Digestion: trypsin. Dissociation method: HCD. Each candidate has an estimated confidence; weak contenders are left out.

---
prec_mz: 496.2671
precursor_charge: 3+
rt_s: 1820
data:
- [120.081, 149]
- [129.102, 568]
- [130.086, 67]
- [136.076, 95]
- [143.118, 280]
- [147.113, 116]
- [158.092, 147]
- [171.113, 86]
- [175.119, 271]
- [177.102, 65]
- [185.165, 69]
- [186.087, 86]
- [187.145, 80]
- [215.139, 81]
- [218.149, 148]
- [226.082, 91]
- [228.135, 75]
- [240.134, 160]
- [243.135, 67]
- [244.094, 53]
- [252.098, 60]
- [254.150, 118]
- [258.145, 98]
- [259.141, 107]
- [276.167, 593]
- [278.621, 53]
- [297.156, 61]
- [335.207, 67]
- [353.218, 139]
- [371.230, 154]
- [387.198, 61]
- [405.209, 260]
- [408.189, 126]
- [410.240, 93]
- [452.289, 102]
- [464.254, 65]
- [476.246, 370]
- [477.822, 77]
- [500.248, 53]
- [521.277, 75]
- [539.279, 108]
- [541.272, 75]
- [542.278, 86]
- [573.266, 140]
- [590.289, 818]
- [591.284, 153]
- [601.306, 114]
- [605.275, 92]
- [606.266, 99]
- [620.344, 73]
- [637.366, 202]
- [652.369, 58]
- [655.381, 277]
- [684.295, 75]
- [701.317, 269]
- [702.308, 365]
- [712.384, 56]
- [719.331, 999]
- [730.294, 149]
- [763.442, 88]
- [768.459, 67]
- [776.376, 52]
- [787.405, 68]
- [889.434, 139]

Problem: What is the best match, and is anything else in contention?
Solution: EKIVQGIENAETR (99%)

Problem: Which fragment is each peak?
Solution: 719.331 is y6+, 590.289 is y5+, 276.167 is y2+, 476.246 is y4+, 702.308 is y6-NH3+, 143.118 is GI-CO internal, 655.381 is b6+, 175.119 is y1+, 701.317 is y6-H2O+, 405.209 is y3+, 637.366 is b6-H2O+, 240.134 is b2-H2O+, 371.230 is b3+, 158.092 is y1-NH3+, 573.266 is y5-NH3+, 889.434 is y8+, 353.218 is b3-H2O+, 259.141 is y2-NH3+, 452.289 is b4-H2O+, 258.145 is b2+, 226.082 is EN-H2O internal, 186.087 is QG internal, 171.113 is GI internal, 215.139 is IE-CO internal, 228.135 is VQ internal, 243.135 is IE internal, 768.459 is b7+, 387.198 is y3-H2O+, 500.248 is y9-H2O++, 244.094 is EN internal

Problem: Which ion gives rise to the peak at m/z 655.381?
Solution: Assignment for m/z 655.381: b6+, i.e. the first 6 residues (EKIVQG), charge 1+.

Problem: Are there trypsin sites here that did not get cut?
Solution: missed=1; after K2.

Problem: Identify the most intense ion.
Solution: The ion at m/z 719.331 is y6+, corresponding to the last 6 residues (ENAETR), charge 1+.